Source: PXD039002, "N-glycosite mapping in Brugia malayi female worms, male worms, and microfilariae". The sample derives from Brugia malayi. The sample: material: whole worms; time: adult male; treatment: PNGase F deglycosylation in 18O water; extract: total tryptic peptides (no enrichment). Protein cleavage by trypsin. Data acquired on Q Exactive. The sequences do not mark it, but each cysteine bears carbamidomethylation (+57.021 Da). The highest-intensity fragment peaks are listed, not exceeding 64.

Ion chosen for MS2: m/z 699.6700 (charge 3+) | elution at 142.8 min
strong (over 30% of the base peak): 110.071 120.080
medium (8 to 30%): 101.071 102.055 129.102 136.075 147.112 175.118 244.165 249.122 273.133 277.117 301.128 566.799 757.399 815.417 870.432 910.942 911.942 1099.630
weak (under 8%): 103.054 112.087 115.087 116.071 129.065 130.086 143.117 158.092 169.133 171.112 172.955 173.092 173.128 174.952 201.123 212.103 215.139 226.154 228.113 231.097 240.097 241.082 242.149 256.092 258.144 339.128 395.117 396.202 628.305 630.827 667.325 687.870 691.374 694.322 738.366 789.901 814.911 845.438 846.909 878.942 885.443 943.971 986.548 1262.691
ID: FEQDGM(+15.99)LQTTELEEVRR
ID confidence: fairly confident, 90%
Mods: oxidation on M6
Elemental formula: C87H141N25O33S
Calculated mass: 2095.9844 Da
Error: +1.8 ppm
Neutral mass: 2095.988 Da
Explained peaks:
imm(Q)	101.071
imm(E)	102.055
imm(R-NH3)	112.087
imm(F)	120.080
y(1)-NH3+	158.092
y(1)+	175.118
a(2)+	249.122
b(2)+	277.117
y(9)++	566.799
y(10)++	630.827
y(14)-CH4SO++	814.911
y(14)++	846.909
y(15)-CH4SO++	878.942
y(15)++	910.942